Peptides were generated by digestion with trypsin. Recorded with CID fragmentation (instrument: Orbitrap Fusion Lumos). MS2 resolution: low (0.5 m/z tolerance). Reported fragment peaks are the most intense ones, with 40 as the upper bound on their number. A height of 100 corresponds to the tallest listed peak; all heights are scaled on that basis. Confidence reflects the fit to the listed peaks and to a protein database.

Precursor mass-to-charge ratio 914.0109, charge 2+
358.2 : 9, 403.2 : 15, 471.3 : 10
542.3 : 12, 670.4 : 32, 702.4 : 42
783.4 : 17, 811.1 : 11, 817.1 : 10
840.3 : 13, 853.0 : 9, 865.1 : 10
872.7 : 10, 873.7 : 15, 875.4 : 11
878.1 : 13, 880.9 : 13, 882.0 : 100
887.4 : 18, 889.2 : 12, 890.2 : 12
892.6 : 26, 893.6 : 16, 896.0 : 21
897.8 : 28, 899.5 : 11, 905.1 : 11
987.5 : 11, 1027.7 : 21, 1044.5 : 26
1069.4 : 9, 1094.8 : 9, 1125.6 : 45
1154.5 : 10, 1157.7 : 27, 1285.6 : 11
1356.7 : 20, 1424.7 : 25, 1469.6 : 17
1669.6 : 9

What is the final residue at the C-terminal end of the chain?
Arginine, i.e. R.

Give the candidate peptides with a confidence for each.
[TMT6plex]-QLAQLGGLDAIDVER, high

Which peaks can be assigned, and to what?
- y3, 403.2
- y6, 702.4
- y9, 987.5
- y10, 1044.5
- y11, 1157.7
- y12, 1285.6
- y13, 1356.7
- y14, 1469.6
- b1, 358.2
- b2, 471.3
- b3, 542.3
- b4, 670.4
- b5, 783.4
- b9, 1125.6
- b12, 1424.7
- prec-H2O++, 905.1

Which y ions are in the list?
y3, y6, y9, y10, y11, y12, y13 and y14.

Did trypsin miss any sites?
No.

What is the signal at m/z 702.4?
The identity of the m/z 702.4 peak is y6: the last 6 residues (AIDVER), charge 1+.

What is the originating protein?
ADP-ribosylhydrolase ARH1 (ADPRH, A0A8D0TF47), residues 41 to 55 (shared; other genes: 1).